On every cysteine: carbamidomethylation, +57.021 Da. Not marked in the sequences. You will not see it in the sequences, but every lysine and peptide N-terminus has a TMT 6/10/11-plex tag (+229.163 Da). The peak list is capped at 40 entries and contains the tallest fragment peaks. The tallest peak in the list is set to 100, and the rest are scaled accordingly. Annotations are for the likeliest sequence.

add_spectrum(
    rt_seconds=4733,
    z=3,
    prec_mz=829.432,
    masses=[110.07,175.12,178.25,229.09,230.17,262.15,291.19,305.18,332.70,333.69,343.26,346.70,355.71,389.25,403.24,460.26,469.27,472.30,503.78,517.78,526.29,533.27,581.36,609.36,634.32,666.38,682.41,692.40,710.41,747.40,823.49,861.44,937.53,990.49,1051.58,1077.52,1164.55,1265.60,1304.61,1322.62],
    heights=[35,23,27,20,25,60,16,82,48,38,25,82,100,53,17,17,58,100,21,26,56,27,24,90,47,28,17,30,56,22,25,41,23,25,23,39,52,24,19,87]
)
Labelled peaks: 175.12 y1 | 262.15 y2 | 533.27 y5 | 634.32 y6 | 747.40 y7 | 861.44 y8 | 990.49 y9 | 1077.52 y10 | 1164.55 y11 | 1265.60 y12 | 1322.62 y13 | 343.26 b1 | 472.30 b2 | 609.36 b3 | 305.18 b3++ | 710.41 b4 | 355.71 b4++ | 823.49 b5 | 937.53 b6 | 469.27 b6++ | 1051.58 b7 | 526.29 b7++ | 1304.61 y13-H2O | 692.40 b4-H2O | 346.70 b4-H2O++ | 403.24 b5-H2O++ | 460.26 b6-H2O++ | 517.78 b7-NH3++ | 581.36 a3 | 682.41 a4 | 229.09 NN internal | 110.07 Imm-H | 230.17 intact tag
Suggested sequence: LEHTINNLGTSSENLTAAESR
Certainty: high, 99%
PTMs: only the fixed ones
Molecular formula: C100[13C]4H173N30[15N]O39
Calculated mass: 2485.2611 Da
Backbone bonds with an ion: 18 of 20
Taxon: Desulfitobacterium hafniense
Neutral mass: 2485.274 Da
Residues the ladder does not order: A17-E19

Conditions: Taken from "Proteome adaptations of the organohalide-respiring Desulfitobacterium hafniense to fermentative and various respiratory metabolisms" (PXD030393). Sample source (organism): Desulfitobacterium hafniense DCB-2. Recorded for this sample: strain: DCB-2; material: cells; extract: OFF-Gel peptide fraction; fraction: 04. Enzyme used for proteolysis: trypsin. Precursors were fragmented using HCD; instrument: Orbitrap Fusion Lumos.